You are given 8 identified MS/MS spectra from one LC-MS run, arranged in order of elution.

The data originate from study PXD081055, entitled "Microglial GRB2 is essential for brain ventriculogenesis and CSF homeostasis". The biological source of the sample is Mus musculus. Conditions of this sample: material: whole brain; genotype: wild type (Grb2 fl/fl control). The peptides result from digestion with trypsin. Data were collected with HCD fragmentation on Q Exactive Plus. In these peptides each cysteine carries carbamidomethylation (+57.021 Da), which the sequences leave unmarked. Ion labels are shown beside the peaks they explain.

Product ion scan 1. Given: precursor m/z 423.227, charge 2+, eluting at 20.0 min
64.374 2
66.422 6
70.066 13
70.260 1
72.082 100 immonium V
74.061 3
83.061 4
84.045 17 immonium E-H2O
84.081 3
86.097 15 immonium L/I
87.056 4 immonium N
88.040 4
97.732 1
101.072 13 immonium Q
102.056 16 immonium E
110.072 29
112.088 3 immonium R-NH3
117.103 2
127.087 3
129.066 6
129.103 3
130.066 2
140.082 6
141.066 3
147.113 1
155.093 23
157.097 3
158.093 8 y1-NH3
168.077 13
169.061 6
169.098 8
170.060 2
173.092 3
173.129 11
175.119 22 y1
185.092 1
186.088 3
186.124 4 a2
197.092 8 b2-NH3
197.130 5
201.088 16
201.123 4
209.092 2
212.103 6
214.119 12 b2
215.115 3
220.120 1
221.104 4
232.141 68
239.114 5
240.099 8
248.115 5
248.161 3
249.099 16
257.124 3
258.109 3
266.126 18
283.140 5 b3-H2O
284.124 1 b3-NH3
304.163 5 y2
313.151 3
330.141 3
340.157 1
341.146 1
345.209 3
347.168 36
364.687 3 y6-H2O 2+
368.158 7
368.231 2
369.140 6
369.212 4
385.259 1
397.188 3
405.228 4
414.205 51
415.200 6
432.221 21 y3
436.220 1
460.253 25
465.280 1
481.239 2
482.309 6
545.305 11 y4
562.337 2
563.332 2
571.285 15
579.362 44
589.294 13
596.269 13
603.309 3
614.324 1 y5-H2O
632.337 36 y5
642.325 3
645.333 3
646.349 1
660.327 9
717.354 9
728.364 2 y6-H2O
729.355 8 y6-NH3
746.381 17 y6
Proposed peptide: VNSLQER, almost certain, 99%
Intensity explained: 35% | Bonds covered: 6 of 6 | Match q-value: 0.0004 | Protein match: Actin-binding protein WASF1 (Wasf1, Q8R5H6) | Protein's organism: Mus musculus
Looks chimeric with: QGAEIDGR [z=2] - b2 (186.088), y2 (232.141), b3 (257.124), y3 (347.168), y4 (460.253), y5 (589.294), y7 (717.354)

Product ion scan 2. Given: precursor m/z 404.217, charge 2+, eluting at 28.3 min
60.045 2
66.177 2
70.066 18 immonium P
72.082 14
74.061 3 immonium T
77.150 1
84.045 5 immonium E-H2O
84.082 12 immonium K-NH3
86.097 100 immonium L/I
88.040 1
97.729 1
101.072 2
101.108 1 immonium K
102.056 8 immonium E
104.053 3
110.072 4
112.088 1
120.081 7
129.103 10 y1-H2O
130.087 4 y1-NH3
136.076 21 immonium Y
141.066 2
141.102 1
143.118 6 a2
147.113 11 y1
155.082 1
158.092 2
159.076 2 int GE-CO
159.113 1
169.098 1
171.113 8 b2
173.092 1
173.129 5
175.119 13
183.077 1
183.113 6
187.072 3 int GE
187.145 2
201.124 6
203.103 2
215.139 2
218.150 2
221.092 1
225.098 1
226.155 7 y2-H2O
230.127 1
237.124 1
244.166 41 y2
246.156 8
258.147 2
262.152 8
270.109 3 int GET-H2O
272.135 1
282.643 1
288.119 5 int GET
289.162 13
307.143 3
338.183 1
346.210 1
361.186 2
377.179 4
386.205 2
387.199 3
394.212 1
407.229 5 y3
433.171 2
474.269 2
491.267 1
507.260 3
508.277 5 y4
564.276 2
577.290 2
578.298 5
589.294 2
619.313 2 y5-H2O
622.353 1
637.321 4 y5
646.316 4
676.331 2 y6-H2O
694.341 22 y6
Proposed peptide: LGETYPK, almost certain, 99%
Intensity explained: 65% | Bonds covered: 6 of 6 | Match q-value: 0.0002 | Protein match: Aminopeptidase B (Rnpep, Q8VCT3) | Protein's organism: Mus musculus

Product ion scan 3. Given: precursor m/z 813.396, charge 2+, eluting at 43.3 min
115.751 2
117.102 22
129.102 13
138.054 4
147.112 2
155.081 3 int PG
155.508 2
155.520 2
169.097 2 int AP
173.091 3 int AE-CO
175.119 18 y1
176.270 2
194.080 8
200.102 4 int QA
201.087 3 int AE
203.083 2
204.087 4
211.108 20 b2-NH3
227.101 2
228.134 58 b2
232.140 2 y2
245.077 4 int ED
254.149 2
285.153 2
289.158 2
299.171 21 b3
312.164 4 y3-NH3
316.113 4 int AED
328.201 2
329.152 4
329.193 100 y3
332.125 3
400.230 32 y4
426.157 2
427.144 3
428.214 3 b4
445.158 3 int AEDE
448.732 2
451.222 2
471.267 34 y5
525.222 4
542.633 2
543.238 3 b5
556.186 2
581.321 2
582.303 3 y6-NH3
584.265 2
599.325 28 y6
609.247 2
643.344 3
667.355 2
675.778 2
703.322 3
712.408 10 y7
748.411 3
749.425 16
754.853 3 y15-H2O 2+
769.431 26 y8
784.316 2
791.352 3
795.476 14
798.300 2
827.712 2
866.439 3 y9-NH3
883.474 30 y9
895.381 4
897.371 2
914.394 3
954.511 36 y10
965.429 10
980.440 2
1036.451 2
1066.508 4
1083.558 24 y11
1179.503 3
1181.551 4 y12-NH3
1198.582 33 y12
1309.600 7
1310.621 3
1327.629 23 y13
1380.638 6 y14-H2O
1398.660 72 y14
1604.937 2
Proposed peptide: VQAEDEANGLQAAPGR, almost certain, 99%
Intensity explained: 76% | Bonds covered: 14 of 15 | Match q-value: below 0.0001 | Protein match: CAP-Gly domain-containing linker protein 1 (Clip1, Q922J3) | Protein's organism: Mus musculus

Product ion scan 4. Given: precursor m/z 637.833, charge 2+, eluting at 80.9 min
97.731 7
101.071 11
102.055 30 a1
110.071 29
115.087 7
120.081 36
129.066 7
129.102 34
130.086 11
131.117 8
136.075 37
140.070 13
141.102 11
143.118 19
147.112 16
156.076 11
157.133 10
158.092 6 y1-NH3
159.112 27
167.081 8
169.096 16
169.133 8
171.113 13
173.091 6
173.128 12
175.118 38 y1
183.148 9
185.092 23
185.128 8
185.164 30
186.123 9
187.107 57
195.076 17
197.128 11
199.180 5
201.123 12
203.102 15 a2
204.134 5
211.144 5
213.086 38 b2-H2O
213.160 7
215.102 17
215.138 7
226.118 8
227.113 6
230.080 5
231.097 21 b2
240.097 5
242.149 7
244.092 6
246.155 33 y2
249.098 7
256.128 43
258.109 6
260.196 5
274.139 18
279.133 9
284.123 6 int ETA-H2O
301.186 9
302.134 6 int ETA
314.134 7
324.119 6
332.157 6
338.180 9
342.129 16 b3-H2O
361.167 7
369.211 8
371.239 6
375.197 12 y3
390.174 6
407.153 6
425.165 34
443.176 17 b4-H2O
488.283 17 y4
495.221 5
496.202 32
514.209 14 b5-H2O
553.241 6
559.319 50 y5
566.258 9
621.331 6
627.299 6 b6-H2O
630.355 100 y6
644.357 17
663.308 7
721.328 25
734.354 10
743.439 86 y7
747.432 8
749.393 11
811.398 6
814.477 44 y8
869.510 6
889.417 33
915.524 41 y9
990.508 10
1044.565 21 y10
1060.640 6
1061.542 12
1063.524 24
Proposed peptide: ETETALAALEAR, almost certain, 99%
Intensity explained: 37% | Bonds covered: 10 of 11 | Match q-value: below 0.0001 | Protein match: Centrosomal protein of 170 kDa protein B (Cep170b, Q80U49) | Protein's organism: Mus musculus

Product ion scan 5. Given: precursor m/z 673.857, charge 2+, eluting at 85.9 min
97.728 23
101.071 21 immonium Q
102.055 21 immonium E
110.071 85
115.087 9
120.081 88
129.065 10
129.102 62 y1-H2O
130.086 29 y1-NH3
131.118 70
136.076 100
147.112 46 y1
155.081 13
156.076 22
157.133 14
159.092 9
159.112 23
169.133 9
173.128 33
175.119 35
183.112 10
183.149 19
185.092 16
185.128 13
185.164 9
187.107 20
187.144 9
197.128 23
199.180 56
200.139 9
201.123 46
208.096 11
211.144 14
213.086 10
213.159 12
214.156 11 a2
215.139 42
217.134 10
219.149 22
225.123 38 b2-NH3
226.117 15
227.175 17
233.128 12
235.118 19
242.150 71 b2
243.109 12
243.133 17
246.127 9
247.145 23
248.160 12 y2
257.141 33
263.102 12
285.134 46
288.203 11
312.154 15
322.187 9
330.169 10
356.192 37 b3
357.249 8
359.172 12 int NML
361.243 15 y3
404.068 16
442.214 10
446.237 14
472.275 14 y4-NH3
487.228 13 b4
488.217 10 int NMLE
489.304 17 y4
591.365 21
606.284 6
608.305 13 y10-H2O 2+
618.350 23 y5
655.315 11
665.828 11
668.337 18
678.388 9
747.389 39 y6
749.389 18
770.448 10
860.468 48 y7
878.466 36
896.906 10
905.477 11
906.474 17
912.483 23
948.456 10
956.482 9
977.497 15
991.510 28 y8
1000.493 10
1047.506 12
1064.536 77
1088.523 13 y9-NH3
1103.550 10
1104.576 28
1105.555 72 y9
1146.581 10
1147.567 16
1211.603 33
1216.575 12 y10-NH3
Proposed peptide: LQNMLEEQLTK, highly likely, 90%
Intensity explained: 29% | Bonds covered: 9 of 10 | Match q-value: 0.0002 | Protein match: GRIP1-associated protein 1 (Gripap1, Q8VD04) | Protein's organism: Mus musculus

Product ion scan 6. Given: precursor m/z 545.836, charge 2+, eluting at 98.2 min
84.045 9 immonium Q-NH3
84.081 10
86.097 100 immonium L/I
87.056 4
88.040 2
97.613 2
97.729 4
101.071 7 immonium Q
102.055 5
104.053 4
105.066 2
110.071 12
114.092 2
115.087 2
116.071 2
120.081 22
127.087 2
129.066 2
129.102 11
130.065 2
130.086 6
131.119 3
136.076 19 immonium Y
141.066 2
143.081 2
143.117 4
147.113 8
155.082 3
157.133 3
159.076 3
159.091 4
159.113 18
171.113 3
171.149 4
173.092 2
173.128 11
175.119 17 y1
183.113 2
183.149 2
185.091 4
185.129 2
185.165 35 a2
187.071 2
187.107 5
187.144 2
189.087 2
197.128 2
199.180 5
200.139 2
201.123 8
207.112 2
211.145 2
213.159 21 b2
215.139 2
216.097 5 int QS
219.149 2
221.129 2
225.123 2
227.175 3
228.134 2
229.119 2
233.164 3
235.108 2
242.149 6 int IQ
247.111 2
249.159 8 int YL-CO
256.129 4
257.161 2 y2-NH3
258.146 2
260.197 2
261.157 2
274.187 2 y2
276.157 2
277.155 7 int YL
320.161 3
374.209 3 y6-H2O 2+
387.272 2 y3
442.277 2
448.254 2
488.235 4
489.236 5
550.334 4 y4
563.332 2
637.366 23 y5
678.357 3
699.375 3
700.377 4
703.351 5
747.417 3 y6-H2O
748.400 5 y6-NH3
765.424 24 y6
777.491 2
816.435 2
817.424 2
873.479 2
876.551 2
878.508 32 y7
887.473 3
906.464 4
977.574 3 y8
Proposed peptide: LVIQSYLVR, almost certain, 99%
Intensity explained: 54% | Bonds covered: 8 of 8 | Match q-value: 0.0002 | Protein match: Intraflagellar transport protein 25 homolog (Ift25, Q9D6H2) | Protein's organism: Mus musculus

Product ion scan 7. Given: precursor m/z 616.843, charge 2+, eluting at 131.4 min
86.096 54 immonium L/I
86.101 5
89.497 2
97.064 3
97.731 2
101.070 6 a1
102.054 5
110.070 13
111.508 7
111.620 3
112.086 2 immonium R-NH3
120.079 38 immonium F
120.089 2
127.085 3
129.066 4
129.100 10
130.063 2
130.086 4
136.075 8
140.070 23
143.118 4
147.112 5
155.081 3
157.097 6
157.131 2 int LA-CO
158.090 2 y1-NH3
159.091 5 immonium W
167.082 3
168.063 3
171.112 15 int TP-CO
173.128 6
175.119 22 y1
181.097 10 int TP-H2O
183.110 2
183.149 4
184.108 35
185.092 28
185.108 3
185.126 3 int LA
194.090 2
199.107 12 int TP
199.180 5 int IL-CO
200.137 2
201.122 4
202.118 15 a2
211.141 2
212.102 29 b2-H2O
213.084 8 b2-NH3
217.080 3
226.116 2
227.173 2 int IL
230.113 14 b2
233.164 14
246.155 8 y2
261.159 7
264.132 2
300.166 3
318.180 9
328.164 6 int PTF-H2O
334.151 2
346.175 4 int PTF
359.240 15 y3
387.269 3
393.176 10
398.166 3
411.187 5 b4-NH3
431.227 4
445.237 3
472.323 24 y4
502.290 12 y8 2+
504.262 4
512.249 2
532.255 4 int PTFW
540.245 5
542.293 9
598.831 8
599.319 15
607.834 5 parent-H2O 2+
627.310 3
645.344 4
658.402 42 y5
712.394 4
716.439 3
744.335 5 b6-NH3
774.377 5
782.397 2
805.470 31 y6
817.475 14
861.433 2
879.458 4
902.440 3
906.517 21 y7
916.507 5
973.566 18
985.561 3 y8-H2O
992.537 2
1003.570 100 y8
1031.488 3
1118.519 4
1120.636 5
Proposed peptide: QTPTFWILAR, almost certain, 99%
Intensity explained: 57% | Bonds covered: 8 of 9 | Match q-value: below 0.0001 | Protein match: NEDD8-activating enzyme E1 regulatory subunit (Nae1, Q8VBW6) | Protein's organism: Mus musculus

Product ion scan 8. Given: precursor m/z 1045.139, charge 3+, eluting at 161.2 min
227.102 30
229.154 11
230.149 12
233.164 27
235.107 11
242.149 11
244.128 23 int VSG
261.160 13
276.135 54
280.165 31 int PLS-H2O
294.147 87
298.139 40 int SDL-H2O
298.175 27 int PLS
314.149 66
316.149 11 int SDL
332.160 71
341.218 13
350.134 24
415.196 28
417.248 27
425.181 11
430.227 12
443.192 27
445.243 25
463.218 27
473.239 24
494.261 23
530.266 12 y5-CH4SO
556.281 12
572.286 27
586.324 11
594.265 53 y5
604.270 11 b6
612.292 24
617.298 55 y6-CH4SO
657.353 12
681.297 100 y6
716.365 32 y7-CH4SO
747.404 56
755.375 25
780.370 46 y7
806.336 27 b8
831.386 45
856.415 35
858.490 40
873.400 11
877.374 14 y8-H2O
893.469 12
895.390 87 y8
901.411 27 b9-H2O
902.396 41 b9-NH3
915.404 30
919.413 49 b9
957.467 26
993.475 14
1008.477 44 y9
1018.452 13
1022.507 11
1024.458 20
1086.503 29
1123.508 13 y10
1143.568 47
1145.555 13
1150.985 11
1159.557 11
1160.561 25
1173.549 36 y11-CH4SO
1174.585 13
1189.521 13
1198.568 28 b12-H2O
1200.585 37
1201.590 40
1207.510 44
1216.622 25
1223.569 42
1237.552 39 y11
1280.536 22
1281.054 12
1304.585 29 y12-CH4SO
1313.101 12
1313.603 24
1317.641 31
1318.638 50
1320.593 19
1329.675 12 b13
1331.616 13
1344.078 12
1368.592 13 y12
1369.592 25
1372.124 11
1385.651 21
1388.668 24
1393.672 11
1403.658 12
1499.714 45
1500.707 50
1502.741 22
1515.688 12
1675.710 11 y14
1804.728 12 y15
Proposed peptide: LM[Oxidation]SANASDLPLSIECFMNDIDVSGTM[Oxidation]NR, highly likely, 90%
Intensity explained: 33% | Bonds covered: 13 of 27 | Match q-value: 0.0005 | Protein match: Heat shock 70 kDa protein 4 (Hspa4, Q61316) | Protein's organism: Mus musculus